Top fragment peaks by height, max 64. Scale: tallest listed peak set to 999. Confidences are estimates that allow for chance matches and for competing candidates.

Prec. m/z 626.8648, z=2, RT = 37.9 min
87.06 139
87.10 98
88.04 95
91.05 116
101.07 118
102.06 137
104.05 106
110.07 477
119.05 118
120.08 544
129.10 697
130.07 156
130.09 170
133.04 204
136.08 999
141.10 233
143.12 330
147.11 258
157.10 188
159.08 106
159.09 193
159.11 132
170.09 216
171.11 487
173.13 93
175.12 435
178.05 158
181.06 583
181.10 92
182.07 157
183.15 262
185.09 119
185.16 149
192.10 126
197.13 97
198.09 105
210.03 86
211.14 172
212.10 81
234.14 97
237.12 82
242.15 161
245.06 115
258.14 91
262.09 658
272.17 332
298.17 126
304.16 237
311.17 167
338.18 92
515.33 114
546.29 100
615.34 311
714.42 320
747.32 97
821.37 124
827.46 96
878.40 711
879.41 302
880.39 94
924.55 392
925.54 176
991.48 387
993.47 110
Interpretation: VAASPIVTIEPR
Estimated probability: 0.99
Runners-up: n/a
Precursor mass error: -2.9 ppm
Share of listed intensity explained: 22%
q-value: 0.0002
Order not shown by the fragments: V1-A2, P5-I6, T8-E10
Identified fragments: immonium E 102.06; a2 143.12; b2 171.11; y1 175.12; b3 242.15; y2 272.17; internal SPI 298.17; b4-H2O 311.17; y5 615.34; y6 714.42; y8 924.55

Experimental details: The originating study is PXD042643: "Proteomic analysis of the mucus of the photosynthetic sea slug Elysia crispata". The sample was obtained from Elysia crispata. Mucus extracted in Tris/urea/SDS buffer, reduced, alkylated, acetone-precipitated; SDS-PAGE, in-gel trypsin digestion; nanoLC (EASY-Spray C18, 120 min gradient) on Q Exactive Orbitrap MS/MS. Recorded for this sample: material: mucus; time: adult. The enzyme used for digestion was trypsin. Data were collected with HCD fragmentation on Q Exactive.